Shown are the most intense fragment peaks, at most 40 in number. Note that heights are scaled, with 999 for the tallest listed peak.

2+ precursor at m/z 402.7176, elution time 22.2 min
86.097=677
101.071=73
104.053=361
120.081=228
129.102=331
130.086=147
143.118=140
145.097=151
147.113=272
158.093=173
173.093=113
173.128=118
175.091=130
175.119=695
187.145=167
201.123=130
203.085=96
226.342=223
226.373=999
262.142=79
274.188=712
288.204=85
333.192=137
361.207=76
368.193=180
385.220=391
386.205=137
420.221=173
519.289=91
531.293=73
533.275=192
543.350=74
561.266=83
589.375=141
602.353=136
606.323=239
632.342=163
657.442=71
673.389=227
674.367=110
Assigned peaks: 86.097 is Imm-L/I, 101.071 is Imm-Q, 104.053 is Imm-M, 129.102 is y1-H2O+, 130.086 is y1-NH3+, 147.113 is y1+, 175.091 is a2+, 203.085 is b2+, 262.142 is y2+, 361.207 is y3+, 602.353 is y5+, 673.389 is y6+
Leading candidate: MAIQVDK
Match confidence: 0.98
Other candidates: none close
Modifications: none | Molecular formula: C34H61N9O11S | Error: -0.6 ppm | Backbone bonds with an ion: 5 of 6 | Protein's organism: Homo sapiens | Measured neutral mass: 803.421 Da | Order not fixed by the main ion series: I3-Q4

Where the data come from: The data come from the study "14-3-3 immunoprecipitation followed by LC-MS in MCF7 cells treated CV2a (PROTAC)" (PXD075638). Organism(s): Homo sapiens. Conditions of this sample: strain: MCF7; material: cells; extract: pan-14-3-3 immunoprecipitation. The digest was prepared with trypsin. Acquisition details: instrument Orbitrap Exploris 480, fragmentation HCD.